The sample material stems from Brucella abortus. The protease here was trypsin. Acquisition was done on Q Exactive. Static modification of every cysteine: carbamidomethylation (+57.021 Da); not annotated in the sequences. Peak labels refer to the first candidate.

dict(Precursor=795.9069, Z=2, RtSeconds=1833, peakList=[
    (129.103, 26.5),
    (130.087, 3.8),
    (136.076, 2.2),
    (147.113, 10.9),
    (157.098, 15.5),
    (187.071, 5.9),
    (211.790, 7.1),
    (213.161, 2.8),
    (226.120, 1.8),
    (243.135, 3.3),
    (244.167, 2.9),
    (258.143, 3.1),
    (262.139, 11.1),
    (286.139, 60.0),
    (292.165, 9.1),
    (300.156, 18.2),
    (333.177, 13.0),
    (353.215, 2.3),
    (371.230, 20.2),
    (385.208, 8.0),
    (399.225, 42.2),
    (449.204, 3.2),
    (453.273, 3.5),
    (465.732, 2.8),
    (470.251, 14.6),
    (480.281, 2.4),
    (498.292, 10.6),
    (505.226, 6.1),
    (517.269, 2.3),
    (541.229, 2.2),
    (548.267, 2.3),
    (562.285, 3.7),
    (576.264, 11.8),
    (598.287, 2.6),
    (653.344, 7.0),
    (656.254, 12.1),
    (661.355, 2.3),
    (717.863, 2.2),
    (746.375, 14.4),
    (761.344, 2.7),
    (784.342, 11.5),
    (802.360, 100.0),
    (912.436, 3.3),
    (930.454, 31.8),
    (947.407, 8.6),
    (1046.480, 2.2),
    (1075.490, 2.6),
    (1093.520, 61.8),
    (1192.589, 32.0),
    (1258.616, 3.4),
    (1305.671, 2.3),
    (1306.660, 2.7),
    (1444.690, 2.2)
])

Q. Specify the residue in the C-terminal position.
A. Lysine [K].

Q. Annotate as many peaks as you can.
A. 147.113 y1 +K; 262.139 y2 +D; 333.177 y3 +A; 505.226 y5 +GD; 576.264 y6 +A; 802.360 y8 +PE; 930.454 y9 +K; 465.732 y9²⁺; 1093.520 y10 +Y; 1192.589 y11 +V; 1305.671 y12 +I; 653.344 y12²⁺; 717.863 y13²⁺ +E; 746.375 y14²⁺ +G; 157.098 b2 +VG; 286.139 b3 +E; 399.225 b4 +I; 498.292 b5 +V; 661.355 b6 +Y; 1444.690 b14; 130.087 y1-NH3; 784.342 y8-H2O; 912.436 y9-H2O; 480.281 b5-H2O; 129.103 a2; 258.143 a3; 371.230 a4; 187.071 internal-GE; 213.161 internal-IV; 243.135 internal-EI; 292.165 internal-YK; 300.156 internal-GEI; 541.229 internal-PEAGDA; 136.076 imm(Y)

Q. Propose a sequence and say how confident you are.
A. VGEIVYKPEAGDADK
Assignment confidence: 99%